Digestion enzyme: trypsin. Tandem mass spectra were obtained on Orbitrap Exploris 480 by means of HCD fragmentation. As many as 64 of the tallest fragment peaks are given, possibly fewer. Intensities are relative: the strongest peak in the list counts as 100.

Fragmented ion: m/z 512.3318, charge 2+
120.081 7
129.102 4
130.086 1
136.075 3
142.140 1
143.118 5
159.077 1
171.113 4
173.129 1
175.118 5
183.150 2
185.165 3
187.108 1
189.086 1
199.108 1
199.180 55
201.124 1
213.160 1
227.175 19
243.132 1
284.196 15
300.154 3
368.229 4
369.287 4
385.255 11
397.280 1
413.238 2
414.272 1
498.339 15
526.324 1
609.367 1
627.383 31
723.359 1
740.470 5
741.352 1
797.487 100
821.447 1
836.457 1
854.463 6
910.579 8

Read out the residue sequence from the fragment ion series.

The precursor at m/z 512.3318, charge 2+, has a neutral mass of 1022.649 Da.

y ladder, read from the C-terminal end, beginning with water plus a proton (19.018):
y1 175.118: +156.100 = R
y3 385.255: +210.137 = a gap, perhaps L/I + P
y4 498.339: +113.084 = L/I
y5 627.383: +129.044 = E
y6 740.470: +113.087 = L/I
y7 797.487: +57.017 = G
y8 910.579: +113.092 = L/I
Remainder from the last y ion to MH+: 113.08 = L/I

b fragments, read from the N-terminus, starting with one proton (1.007):
b2 227.175: +226.168 = a mass that would fit L/I + L/I
b3 284.196: +57.021 = G
b4 397.280: +113.084 = L/I
b5 526.324: +129.044 = E

From these steps alone: LLGLEL<gap 210.137>R. Any L could be I.

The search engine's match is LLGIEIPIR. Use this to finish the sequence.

PI weighs 210.137, for the gap of 210.137.
Calculated mass 1022.649 Da; observed 1022.649 Da.

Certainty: secure
Marked peaks: 797.487 -> y7 | 199.180 -> a2 | 627.383 -> y5 | 227.175 -> b2 | 284.196 -> b3 | 498.339 -> y4 | 385.255 -> y3 | 910.579 -> y8 | 143.118 -> int(LG-CO) | 175.118 -> y1 | 740.470 -> y6 | 369.287 -> a4 | 368.229 -> y3-NH3 | 171.113 -> int(LG) | 300.154 -> int(GIE) | 413.238 -> int(LGIE) | 526.324 -> b5 | 243.132 -> int(IE) | 609.367 -> y5-H2O | 397.280 -> b4